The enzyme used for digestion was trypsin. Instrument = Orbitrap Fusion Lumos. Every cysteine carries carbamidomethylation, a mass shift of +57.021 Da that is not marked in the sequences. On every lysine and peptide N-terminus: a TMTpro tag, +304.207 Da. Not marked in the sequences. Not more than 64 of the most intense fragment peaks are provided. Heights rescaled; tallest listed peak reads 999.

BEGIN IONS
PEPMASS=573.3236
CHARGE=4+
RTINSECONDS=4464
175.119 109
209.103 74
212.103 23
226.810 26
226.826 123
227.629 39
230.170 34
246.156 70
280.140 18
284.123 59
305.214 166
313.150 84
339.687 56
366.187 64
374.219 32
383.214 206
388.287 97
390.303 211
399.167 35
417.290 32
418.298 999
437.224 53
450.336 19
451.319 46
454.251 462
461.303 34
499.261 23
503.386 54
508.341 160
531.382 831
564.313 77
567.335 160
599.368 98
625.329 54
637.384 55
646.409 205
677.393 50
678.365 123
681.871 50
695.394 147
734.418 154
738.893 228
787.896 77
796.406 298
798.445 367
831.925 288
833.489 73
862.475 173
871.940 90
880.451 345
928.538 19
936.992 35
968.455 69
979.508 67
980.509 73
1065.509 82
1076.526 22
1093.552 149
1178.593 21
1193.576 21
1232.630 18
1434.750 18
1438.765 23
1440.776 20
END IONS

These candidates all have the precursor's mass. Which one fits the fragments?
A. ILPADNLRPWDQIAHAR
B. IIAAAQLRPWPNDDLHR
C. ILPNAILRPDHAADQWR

A, peptide ILPADNLRPWDQIAHAR. Series b and y, matched ions: 21 for A, 5 for B and 6 for C.

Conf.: 99%
Interpreted peaks:
ion	m/z
y1	175.119
int AH	209.103
y4(2+)	227.629
y2	246.156
int AHA	280.140
int PAD	284.123
intact tag	305.214
y6-NH3(2+)	339.687
y3-NH3	366.187
y3	383.214
a1	390.303
int PWD	399.167
b1	418.298
y4-NH3	437.224
y4	454.251
int DNLR	499.261
a2	503.386
b2	531.382
y5	567.335
b8(2+)	599.368
y10(2+)	625.329
y6-NH3	678.365
y11(2+)	681.871
y6	695.394
y12(2+)	738.893
y13-NH3(2+)	787.896
y13(2+)	796.406
b11(2+)	798.445
y14(2+)	831.925
b12(2+)	862.475
y15-NH3(2+)	871.940
y15(2+)	880.451
b6	928.538
y16(2+)	936.992
y9-NH3	1076.526
y9	1093.552
y10-NH3	1232.630